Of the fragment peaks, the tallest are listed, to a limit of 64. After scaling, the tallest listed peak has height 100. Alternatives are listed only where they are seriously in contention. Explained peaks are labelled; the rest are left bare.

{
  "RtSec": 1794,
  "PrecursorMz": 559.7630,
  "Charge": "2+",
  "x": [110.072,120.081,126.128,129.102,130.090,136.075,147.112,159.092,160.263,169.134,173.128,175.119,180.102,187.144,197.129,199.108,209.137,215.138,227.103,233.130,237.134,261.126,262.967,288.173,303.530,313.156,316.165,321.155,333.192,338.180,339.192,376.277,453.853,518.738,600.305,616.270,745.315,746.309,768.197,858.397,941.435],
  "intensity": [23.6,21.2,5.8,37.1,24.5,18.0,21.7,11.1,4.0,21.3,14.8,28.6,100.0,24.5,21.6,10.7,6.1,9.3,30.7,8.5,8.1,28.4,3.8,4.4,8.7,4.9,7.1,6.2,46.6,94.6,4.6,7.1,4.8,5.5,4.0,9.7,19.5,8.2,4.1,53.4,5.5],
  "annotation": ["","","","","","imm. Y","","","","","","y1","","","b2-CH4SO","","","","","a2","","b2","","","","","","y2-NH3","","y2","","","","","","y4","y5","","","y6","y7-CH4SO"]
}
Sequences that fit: {"LM(+15.99)LEYDYR": "99%"}
Chemical formula: C50H75N11O16S; Explained intensity: 38%; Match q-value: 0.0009; Protein's organism: Pyrococcus furiosus; Measured neutral mass: 1117.511 Da

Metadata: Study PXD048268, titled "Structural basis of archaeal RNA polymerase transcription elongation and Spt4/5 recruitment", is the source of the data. Species: Pyrococcus furiosus. Recorded for this sample: material: His-tag affinity eluate from cell lysate; genotype: His-tagged rpoD (RNA polymerase subunit D); treatment: pulldown bait: His-tagged RNA polymerase; time: 12 hours growth; medium: half-strength SME with yeast extract, peptone, pyruvate; setting: 95 °C, anaerobic. Proteins were subjected to digestion with trypsin. Data acquired on Q Exactive HF.